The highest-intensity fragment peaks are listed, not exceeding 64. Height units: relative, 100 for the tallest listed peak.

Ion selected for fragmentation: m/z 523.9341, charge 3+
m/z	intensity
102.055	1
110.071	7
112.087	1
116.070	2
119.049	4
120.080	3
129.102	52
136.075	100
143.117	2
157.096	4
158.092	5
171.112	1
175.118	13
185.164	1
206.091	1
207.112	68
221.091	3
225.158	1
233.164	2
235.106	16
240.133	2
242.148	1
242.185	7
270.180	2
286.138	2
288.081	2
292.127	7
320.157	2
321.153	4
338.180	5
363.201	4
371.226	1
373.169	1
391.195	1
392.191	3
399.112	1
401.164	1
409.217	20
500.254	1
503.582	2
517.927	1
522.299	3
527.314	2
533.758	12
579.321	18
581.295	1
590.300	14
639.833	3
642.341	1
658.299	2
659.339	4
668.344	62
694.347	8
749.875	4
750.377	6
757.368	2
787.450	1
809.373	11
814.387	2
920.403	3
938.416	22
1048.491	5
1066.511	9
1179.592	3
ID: AYGVLKEDDGIAYR
Estimated confidence: confident, 99%
Monoisotopic mass: 1568.7835 Da | Share of listed intensity explained: 94% | Backbone bonds with an ion: 13 of 13 | Residues the ladder does not order: none
Fragment matches:
- immonium Y, 136.075
- a2, 207.112
- y12²⁺, 668.344
- internal GV-CO, 129.102
- y8, 938.416
- y3, 409.217
- y5, 579.321
- b2, 235.106
- y10²⁺, 590.300
- y1, 175.118
- y9²⁺, 533.758
- y7, 809.373
- y9, 1066.511
- y6, 694.347
- b3, 292.127
- internal LK, 242.185
- y13²⁺ isotope, 750.377
- b10, 1048.491
- y2, 338.180
- y1-NH3, 158.092
- internal GV, 157.096
- y2-NH3, 321.153
- y13²⁺, 749.875
- a4, 363.201
- y12-H2O²⁺, 659.339
- internal YG, 221.091
- y8-H2O, 920.403
- y11²⁺, 639.833
- y4, 522.299
- y3-NH3, 392.191
- y10, 1179.592
- internal DGI, 286.138
- internal GI-CO, 143.117
- internal GVL, 270.180
- internal YGV, 320.157
- internal DDG, 288.081
- immonium E, 102.055
- internal GI, 171.112
- parent-H2O³⁺, 517.927
- internal LKE, 371.226
- y13³⁺, 500.254
- b11²⁺, 581.295
- internal KED, 373.169
- immonium R-NH3, 112.087
- internal GIA, 242.148
- internal DDGI, 401.164
- b4, 391.195

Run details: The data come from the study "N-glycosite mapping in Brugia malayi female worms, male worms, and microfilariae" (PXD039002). Sample origin: Brugia malayi. Sample details: material: whole worms; time: adult male; treatment: PNGase F deglycosylation in 18O water; extract: total tryptic peptides (no enrichment). Protease for the digest: trypsin. These spectra were measured on Q Exactive.